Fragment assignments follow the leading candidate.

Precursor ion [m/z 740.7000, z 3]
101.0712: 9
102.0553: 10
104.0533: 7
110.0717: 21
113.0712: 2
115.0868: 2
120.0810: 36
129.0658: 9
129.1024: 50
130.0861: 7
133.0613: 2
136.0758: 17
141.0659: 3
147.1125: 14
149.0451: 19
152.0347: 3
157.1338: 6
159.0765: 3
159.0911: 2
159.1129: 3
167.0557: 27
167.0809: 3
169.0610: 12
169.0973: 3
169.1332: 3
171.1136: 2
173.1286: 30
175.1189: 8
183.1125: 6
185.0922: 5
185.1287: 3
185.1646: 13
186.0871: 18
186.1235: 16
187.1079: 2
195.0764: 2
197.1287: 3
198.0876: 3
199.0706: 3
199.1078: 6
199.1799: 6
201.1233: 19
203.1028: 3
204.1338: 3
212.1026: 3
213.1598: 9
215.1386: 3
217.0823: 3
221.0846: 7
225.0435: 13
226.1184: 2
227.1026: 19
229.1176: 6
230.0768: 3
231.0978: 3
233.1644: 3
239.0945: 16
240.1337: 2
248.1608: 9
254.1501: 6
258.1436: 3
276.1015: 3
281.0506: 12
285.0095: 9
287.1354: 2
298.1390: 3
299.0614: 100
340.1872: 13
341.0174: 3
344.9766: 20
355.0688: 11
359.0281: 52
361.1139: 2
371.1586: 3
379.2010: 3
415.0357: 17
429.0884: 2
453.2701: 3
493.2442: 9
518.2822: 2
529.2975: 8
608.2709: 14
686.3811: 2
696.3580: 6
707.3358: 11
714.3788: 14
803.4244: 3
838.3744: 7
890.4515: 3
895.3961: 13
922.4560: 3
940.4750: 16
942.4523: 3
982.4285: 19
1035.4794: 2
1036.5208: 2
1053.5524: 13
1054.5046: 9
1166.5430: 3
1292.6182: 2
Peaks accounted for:
147.1125,y1 +K
248.1608,y2 +T
379.2010,y3 +M
493.2442,y4 +N
608.2709,y5 +D
707.3358,y6 +V
838.3744,y7 +M
895.3961,y8 +G
982.4285,y9 +S
1166.5430,y11 +LA
186.0871,b2 +GQ
287.1354,b3 +T
714.3788,b7
940.4750,b9 +PE
1053.5524,b10 +L
129.1024,y1-18
130.0861,y1-17
169.0610,b2-17
696.3580,b7-18
922.4560,b9-18
1036.5208,b10-17
518.2822,b10-18^2
686.3811,a7
276.1015,int. SGM
340.1872,int. IPE
453.2701,int. IPEL
101.0712,imm(Q)
102.0553,imm(E)
104.0533,imm(M)
Putative peptide: GQTEGKIPELLASGMVDNMTK isolated at M+1
Estimated confidence: 0.90
Calculated mass: 2218.0974 Da
Bonds covered: 14 of 20
Source protein: Leukocyte elastase inhibitor (SERPINB1, P30740)
Position in protein: 138-158
Species: Homo sapiens

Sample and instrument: Material from Homo sapiens was analysed. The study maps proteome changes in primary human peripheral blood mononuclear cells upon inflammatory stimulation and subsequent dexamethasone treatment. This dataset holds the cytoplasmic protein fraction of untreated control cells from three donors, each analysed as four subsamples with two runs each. Sample conditions: material: peripheral blood mononuclear cells; treatment: untreated control; extract: cytoplasmic proteins; method: LC-MS/MS, Q Exactive. Proteolytic enzyme: trypsin. Fragmentation method: HCD.